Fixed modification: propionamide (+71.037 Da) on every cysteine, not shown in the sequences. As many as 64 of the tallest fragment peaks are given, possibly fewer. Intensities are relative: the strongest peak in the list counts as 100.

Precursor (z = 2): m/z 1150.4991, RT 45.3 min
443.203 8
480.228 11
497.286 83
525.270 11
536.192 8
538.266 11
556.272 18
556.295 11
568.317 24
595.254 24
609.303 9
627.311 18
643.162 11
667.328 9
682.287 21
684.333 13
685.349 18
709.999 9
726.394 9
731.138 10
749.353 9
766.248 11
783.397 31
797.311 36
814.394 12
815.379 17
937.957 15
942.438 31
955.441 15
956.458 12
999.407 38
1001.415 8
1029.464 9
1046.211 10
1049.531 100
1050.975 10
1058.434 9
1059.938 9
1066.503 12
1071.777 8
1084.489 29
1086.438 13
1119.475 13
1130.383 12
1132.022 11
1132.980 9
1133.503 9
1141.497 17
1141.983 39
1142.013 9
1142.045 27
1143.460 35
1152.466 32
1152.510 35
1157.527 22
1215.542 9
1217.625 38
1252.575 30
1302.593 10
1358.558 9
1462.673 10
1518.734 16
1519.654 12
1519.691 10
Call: IAELEEEQSQGSTTN(deam)SDWM(ox)K
P(correct): 80%
Next best: IAELEEEQSQGSTTN(deam)SDW(ox)MK - 15%
The fragments leave the site open.
Protein match: Microtubule-associated protein 1B (MAP1B, P46821) | Protein positions: 328-347 | Species: Homo sapiens | Precursor neutral mass: 2298.984 Da
Labelled peaks (best match):
m/z 480.228: y3
m/z 556.295: b5
m/z 595.254: y4
m/z 667.328: b6-18
m/z 682.287: y5
m/z 797.311: y6
m/z 942.438: b8
m/z 999.407: y8
m/z 1029.464: b9
m/z 1058.434: y18^2+
m/z 1086.438: y9
m/z 1141.497: p-18^2+
m/z 1141.983: p-17^2+
m/z 1143.460: y10
m/z 1157.527: b10
m/z 1358.558: y12

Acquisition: The sample was prepared from Homo sapiens. The sample: material: cerebral cortex; clinical group: chronic traumatic encephalopathy; extract: sarkosyl-insoluble fraction. Proteolysis: trypsin. The instrument was timsTOF Pro.